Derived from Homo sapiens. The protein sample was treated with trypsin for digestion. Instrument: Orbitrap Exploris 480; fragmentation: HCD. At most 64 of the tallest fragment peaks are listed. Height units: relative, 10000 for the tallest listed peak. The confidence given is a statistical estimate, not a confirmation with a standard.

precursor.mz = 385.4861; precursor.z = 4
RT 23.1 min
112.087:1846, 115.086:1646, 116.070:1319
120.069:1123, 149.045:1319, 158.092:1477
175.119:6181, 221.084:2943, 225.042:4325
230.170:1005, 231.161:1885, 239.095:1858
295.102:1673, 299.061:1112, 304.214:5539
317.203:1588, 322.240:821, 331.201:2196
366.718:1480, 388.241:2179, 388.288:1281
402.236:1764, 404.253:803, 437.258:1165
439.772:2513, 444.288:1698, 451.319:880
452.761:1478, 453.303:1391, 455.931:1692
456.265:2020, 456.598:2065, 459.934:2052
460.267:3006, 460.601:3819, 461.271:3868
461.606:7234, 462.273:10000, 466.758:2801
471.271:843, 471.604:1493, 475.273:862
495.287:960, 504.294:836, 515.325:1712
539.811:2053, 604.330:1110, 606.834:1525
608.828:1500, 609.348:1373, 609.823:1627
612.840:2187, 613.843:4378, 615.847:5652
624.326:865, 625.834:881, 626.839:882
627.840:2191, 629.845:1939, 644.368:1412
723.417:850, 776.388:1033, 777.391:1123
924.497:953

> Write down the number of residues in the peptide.
Number of residues: 8.

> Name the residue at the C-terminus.
Residue: arginine (R).

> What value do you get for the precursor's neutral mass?
Neutral mass: 1537.915 Da; formula: (m/z − 1.00728) × 4.

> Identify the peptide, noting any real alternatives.
[TMTpro]-RAEAAEK[TMTpro]R (high)

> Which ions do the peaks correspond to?
112.087 is imm R-NH3, 158.092 is y1-NH3, 175.119 is y1, 231.161 is b1^2, 304.214 is y2^2, 331.201 is b3^2, 366.718 is b4^2, 402.236 is b5^2, 404.253 is y4^2, 439.772 is y5^2, 466.758 is b6^2, 495.287 is y6-H2O^2, 504.294 is y6^2, 515.325 is b2-NH3, 539.811 is y7^2, 644.368 is b3-NH3

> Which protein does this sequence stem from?
Caldesmon (CALD1, Q05682), residues 612 to 619.

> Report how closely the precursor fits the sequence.
Calculation gives m/z 385.4869, hence an error of -2.1 ppm.

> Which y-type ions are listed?
y1, y2, y4, y5, y6 and y7.

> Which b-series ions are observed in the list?
b1, b3, b4, b5 and b6.